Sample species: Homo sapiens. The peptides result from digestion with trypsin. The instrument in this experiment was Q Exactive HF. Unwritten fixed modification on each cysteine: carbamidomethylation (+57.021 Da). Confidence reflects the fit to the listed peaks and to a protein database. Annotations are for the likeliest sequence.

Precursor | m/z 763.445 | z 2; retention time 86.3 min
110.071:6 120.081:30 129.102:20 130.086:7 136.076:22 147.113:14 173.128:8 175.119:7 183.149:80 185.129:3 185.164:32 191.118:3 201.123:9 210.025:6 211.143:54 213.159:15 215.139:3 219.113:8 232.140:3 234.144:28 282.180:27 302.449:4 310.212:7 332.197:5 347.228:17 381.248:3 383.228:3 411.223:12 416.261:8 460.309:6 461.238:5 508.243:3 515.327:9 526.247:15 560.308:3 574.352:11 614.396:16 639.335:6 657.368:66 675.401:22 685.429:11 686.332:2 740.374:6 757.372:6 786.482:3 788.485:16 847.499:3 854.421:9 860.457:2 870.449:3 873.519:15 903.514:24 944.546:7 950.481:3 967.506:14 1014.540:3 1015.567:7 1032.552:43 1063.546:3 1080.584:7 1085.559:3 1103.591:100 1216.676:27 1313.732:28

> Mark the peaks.
y1: 147.113
y2: 234.144
y3: 347.228
y4: 460.309
y5: 574.352
y6: 675.401
y7: 788.485
y8: 903.514
y9: 1032.552
y10: 1103.591
y11: 1216.676
y12: 1313.732
y12^2+: 657.368
b2: 213.159
b3: 310.212
y1-H2O: 129.102
y1-NH3: 130.086
y9-H2O: 1014.540
a2: 185.164
internal LS-CO: 173.128
internal LP-CO: 183.149
internal LA: 185.129
internal LS: 201.123
internal LP: 211.143
internal IT: 215.139
internal PLA: 282.180
internal PLAE: 411.223
internal PLAED: 526.247
internal PLAEDI: 639.335

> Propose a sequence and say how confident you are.
VLPLAEDITNILSK - 99%

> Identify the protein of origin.
Vitamin D-binding protein (GC, P02774), residues 251 to 264.

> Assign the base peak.
At m/z 1103.591: y10, corresponding to the last 10 residues (AEDITNILSK), charge 1+.

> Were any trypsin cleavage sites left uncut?
No.